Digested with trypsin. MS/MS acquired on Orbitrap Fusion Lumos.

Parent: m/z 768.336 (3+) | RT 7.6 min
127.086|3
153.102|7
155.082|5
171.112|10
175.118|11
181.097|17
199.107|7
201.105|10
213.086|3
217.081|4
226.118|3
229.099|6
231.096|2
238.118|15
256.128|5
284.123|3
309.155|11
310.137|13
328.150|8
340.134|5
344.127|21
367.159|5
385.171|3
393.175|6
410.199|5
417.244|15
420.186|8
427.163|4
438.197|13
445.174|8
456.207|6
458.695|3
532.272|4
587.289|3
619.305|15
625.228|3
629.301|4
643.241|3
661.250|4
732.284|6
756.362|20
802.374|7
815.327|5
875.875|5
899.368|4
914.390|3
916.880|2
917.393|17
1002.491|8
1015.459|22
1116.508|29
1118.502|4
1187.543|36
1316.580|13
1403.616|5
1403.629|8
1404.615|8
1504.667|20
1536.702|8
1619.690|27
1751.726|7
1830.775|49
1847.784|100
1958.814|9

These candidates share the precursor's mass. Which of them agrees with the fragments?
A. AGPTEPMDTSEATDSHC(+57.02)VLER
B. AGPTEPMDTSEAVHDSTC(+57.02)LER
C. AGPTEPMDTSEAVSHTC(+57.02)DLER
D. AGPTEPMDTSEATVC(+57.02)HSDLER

Answer: D

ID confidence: very strong
Peak assignments: 1847.78 -> y16, 1187.54 -> y10, 1116.51 -> y9, 1619.69 -> y14, 1015.46 -> y8, 344.13 -> int(PMD), 1504.67 -> y13, 756.36 -> y6, 181.10 -> int(PT-H2O), 417.24 -> y3, 238.12 -> int(GPT-H2O), 619.31 -> y5, 1316.58 -> y11, 438.20 -> b5-H2O, 310.14 -> int(PTE-H2O), 309.16 -> b4-H2O, 175.12 -> y1, 201.11 -> int(PM-CO), 171.11 -> int(PT-CO), 1958.81 -> y17-H2O, 445.17 -> int(PMDT), 328.15 -> int(PTE), 1404.62 -> y12 iso1, 199.11 -> int(PT), 229.10 -> int(PM), 456.21 -> b5, 875.88 -> y15^2, 1403.62 -> y12, 256.13 -> int(GPT), 155.08 -> int(GP), 532.27 -> y4, 899.37 -> y7-NH3, 661.25 -> int(PMDTSE), 217.08 -> int(DT), 458.70 -> y7^2, 213.09 -> int(TE-H2O), 226.12 -> b3, 385.17 -> int(GPTE), 127.09 -> int(GP-CO), 231.10 -> int(TE)